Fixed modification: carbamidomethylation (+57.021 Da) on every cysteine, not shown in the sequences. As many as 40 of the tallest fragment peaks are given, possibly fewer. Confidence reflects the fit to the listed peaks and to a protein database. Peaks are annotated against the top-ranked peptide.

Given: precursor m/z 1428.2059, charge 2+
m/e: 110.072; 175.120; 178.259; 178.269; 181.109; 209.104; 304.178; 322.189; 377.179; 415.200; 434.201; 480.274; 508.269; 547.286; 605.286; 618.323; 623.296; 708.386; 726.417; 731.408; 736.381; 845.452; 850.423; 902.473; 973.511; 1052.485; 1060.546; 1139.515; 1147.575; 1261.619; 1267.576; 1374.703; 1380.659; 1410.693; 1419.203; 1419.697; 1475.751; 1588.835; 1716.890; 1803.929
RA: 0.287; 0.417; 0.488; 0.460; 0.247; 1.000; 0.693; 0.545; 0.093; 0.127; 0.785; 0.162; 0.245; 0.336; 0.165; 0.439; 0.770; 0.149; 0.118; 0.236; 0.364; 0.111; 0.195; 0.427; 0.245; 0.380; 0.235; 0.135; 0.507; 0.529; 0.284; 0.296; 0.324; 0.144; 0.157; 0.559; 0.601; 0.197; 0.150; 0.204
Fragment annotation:
y1	175.120
y3	377.179
y4	434.201
y5	547.286
y6	618.323
y7	731.408
y8	845.452
y9	902.473
y10	973.511
y11	1060.546
y12	1147.575
y13	1261.619
y14	1374.703
y15	1475.751
y16	1588.835
y18	1716.890
y19	1803.929
b2	209.104
b3	322.189
b4	508.269
b5	623.296
b6	736.381
b7	850.423
b9	1052.485
b10	1139.515
b12	1267.576
b13	1380.659
b3-H2O	304.178
b5-H2O	605.286
a2	181.109
a4	480.274
a6	708.386
precursor-H2O++	1419.203
precursor-NH3++	1419.697
int. LWD	415.200
imm(H)	110.072
Suggested sequence: HALWDLNSDSGAITLNSSAGNLAIGSDR
How sure: firm
Modified residues: none
Elemental formula: C120H191N37O44
Explained intensity: 91%
Bonds covered: 23 of 27
Source protein: Hypothetical conserved protein (RHE_PA00136, Q2K2M2)
Protein positions: 39-66
Organism: Rhizobium etli
Precursor neutral mass: 2854.397 Da

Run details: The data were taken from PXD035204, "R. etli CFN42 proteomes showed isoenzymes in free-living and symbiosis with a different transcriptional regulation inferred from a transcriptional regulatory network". The sample was taken from Rhizobium etli CFN 42. Sample conditions: strain: CFN42; material: bacteroids from root nodules; setting: symbiosis with Phaseolus vulgaris; time: 18 days post-inoculation. Digested with trypsin. The instrument in this experiment was LTQ; ions were fragmented by HCD.